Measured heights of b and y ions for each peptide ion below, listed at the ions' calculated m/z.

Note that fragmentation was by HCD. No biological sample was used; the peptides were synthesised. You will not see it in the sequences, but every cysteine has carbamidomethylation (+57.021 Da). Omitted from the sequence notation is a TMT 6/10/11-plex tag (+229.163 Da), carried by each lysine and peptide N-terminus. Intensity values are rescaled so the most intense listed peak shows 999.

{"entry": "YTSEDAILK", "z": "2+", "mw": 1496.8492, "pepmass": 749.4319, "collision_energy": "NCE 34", "peaks": [[376.276, 839, "y1"], [393.234, 549, "b1"], [489.360, 669, "y2"], [494.281, 260, "b2"], [553.319, 50, "y8(2+)"], [581.313, 120, "b3"], [602.444, 200, "y3"], [673.481, 909, "y4"], [710.356, 210, "b4"], [788.508, 230, "y5"], [825.383, 999, "b5"], [896.420, 490, "b6"], [917.551, 100, "y6"], [1004.583, 230, "y7"], [1009.504, 490, "b7"], [1105.630, 360, "y8"], [1122.588, 280, "b8"]]}

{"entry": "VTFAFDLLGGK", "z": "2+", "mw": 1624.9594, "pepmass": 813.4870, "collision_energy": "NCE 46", "peaks": [[329.239, 999, "b1"], [376.276, 220, "y1"], [430.286, 829, "b2"], [433.297, 240, "y2"], [490.319, 569, "y3"], [577.355, 509, "b3"], [603.403, 250, "y4"], [648.392, 380, "b4"], [716.487, 190, "y5"], [795.460, 90, "b5"], [831.514, 70, "y6"], [910.487, 599, "b6"], [978.582, 40, "y7"], [1023.571, 50, "b7"], [1049.619, 30, "y8"], [1136.655, 10, "b8"], [1196.688, 10, "y9"], [1297.735, 10, "y10"]]}

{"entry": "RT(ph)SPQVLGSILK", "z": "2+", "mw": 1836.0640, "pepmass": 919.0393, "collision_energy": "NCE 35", "peaks": [[376.276, 999, "y1"], [386.271, 410, "b1"], [489.360, 529, "y2"], [592.384, 30, "y9(2+)"], [602.444, 140, "y3"], [618.321, 40, "b9(2+)"], [654.317, 130, "b3"], [674.863, 30, "b10(2+)"], [689.476, 110, "y4"], [746.497, 390, "y5"], [859.581, 260, "y6"], [958.650, 120, "y7"], [978.497, 80, "b6"], [1091.581, 90, "b7"], [1183.761, 549, "y9"], [1270.793, 539, "y10"], [1461.803, 70, "b11"]]}

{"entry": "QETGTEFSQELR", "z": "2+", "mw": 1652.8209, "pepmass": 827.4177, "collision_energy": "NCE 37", "peaks": [[175.119, 889, "y1"], [288.203, 999, "y2"], [358.229, 679, "b1"], [417.246, 90, "y3"], [487.271, 569, "b2"], [545.304, 90, "y4"], [588.319, 230, "b3"], [632.336, 120, "y5"], [645.341, 170, "b4"], [746.388, 280, "b5"], [779.405, 410, "y6"], [875.431, 819, "b6"], [908.447, 90, "y7"], [1009.495, 70, "y8"], [1022.499, 290, "b7"], [1066.516, 260, "y9"], [1109.531, 180, "b8"], [1167.564, 380, "y10"], [1237.590, 110, "b9"], [1296.607, 310, "y11"], [1366.632, 190, "b10"]]}